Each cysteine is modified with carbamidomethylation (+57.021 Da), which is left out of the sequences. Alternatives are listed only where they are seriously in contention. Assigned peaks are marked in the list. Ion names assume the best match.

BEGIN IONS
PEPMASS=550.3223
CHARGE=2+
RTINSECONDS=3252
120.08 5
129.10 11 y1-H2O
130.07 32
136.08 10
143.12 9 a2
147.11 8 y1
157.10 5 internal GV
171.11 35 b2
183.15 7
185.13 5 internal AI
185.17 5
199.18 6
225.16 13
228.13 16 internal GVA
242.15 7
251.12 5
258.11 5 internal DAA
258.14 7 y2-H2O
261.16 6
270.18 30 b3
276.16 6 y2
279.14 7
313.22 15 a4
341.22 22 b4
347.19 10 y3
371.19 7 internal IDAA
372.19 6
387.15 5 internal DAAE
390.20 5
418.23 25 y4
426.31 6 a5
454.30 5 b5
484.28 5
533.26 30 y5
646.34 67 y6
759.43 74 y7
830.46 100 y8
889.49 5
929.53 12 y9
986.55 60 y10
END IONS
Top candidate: IGVAIIDAAEK
Reliability: 99%
Close rivals: -
Mods: none
Molecular formula: C49H86N12O16
Theoretical neutral mass: 1098.6285 Da
Cleavages seen: 10 of 10
Precursor neutral mass: 1098.630 Da

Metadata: enzyme=trypsin. Instrument: Q Exactive, HCD.